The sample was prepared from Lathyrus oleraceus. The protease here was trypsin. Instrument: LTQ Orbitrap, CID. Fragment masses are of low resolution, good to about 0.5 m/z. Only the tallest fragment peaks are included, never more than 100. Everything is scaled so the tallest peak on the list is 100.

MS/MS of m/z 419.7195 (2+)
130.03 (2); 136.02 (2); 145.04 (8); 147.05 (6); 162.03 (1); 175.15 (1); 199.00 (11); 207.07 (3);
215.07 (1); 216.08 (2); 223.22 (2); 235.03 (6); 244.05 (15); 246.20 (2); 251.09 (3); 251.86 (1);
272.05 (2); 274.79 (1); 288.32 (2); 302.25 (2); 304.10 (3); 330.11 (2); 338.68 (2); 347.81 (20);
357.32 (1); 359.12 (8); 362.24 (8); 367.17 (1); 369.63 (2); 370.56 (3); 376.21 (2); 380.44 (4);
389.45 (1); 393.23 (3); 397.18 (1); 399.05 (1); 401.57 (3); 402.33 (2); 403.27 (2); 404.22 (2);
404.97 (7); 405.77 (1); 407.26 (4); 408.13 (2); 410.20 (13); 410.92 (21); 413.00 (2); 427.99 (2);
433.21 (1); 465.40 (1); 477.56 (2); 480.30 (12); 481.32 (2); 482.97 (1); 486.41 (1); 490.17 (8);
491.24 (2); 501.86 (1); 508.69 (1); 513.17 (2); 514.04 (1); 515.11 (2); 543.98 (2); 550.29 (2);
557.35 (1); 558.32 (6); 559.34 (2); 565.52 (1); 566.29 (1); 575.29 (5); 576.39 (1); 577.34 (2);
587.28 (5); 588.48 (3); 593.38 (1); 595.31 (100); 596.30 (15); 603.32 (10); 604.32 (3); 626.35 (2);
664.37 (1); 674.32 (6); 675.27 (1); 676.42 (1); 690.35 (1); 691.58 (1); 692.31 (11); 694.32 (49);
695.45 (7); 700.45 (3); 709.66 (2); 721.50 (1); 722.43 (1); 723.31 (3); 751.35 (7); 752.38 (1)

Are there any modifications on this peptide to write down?
No reportable modification.

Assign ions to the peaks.
y1 +K at 147.05, y2 +V at 246.20, y3 +F at 393.23, y4 +S at 480.30, y5 +D at 595.31, y6 +V at 694.32, y6++ at 347.81, y7 +G at 751.35, b2 +SG at 145.04, b3 +V at 244.05, b4 +D at 359.12, b7 +SFV at 692.31, y5-H2O at 577.34, b6-H2O at 575.29, b7-H2O at 674.32, p-H2O++ at 410.92, y4 isotope at 481.32, b6-H2O isotope at 576.39, y5 isotope at 596.30, b7-H2O isotope at 675.27, y6 isotope at 695.45, y7 isotope at 752.38

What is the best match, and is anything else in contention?
#1 SGVDSFVK [high]

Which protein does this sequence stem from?
Dienelactone hydrolase domain-containing protein (KIW84_041098, A0A9D4X7S9, Pisum sativum), residues 192 to 199.